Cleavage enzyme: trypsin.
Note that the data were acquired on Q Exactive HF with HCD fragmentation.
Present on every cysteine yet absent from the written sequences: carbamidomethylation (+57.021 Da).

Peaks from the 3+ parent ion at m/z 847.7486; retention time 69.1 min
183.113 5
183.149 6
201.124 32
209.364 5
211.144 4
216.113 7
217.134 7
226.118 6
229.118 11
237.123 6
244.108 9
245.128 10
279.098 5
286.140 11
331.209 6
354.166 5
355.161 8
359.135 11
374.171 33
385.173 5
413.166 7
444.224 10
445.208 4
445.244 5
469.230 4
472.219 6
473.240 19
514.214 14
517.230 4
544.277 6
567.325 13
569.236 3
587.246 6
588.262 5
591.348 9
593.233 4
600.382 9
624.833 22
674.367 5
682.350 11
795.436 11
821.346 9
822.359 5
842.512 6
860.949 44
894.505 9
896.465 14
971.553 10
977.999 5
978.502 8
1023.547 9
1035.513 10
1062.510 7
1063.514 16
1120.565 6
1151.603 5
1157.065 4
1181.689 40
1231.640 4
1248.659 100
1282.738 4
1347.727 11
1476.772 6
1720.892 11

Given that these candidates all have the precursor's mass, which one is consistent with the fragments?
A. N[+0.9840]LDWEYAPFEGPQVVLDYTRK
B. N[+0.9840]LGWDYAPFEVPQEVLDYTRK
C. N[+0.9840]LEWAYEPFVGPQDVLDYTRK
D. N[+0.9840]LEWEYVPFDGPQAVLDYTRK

Choose B, N[+0.9840]LGWDYAPFEVPQEVLDYTRK.

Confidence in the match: confident, 98%
Peak assignments: y_4 (567.325) | y_5 (682.350) | y_6 (795.436) | y_7 (894.505) | y_8 (1023.547) | y_9 (1151.603) | y_10 (1248.659) | y_10 2+ (624.833) | y_11 (1347.727) | y_11 2+ (674.367) | y_12 (1476.772) | y_14 (1720.892) | y_14 2+ (860.949) | y_15 2+ (896.465) | y_16 2+ (977.999) | y_17 2+ (1035.513) | y_19 2+ (1157.065) | b_2 (229.118) | b_3 (286.140) | b_4 (472.219) | b_5 (587.246) | b_7 (821.346) | y_10-NH3 (1231.640) | b_5-H2O (569.236) | a_2 (201.124) | a_4 (444.224) | int GW-CO (216.113) | int PF-CO (217.134) | int PQ (226.118) | int GW (244.108) | int PF (245.128) | int DY (279.098) | int PQE (355.161) | int GWD (359.135) | int PFE (374.171) | int APFE (445.208) | int PFEV (473.240) | y_16 2+ 13C (978.502)